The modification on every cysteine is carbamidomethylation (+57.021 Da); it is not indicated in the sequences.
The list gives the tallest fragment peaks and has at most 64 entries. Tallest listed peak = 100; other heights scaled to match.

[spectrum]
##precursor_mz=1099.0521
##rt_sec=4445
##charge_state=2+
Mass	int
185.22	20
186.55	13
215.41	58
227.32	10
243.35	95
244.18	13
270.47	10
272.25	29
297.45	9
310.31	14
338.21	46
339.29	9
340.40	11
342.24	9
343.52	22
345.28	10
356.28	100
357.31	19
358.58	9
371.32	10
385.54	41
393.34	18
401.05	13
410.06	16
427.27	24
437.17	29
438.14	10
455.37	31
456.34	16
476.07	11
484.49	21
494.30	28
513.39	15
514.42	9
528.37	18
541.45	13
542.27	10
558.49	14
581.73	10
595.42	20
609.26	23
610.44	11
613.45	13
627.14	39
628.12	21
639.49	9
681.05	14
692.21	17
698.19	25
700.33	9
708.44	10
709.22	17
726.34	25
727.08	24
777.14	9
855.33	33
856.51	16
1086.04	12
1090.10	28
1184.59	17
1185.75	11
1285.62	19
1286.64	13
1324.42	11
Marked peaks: {"393.34": "y3 +FVK", "595.42": "y5 +TT", "855.33": "y7 +PY", "1184.59": "y10 +VDD", "1285.62": "y11 +T", "243.35": "b2 +EI", "356.28": "b3 +L", "455.37": "b4 +V", "627.14": "b6 +GD", "726.34": "b7 +V", "338.21": "b3-H2O", "437.17": "b4-H2O", "609.26": "b6-H2O", "708.44": "b7-H2O", "215.41": "a2", "427.27": "a4", "484.49": "a5", "494.30": "y4 or b5-H2O", "357.31": "b3+i", "438.14": "b4-H2O+i", "610.44": "b6-H2O+i", "628.12": "b6+i", "856.51": "y7+i", "1185.75": "y10+i", "1286.64": "y11+i"}
Best match: EILVGDVGQTVDDPYTTFVK at M+1
Conf.: fair, 70%
Next best: EILVGDVGQ[Deamidated]TVDDPYTTFVK (speculative, 15%)
Protein match: Cofilin-1 (Cfl1, P18760)
Location: 54-73
Measured neutral mass: 2196.090 Da (M+1 peak)

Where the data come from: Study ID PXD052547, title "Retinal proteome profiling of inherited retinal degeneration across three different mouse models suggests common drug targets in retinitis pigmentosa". The sample originates from Mus musculus. Protein cleavage by trypsin. MS instrument: Orbitrap Fusion Lumos | fragmentation: HCD. Fragment m/z values are accurate only to about 0.5.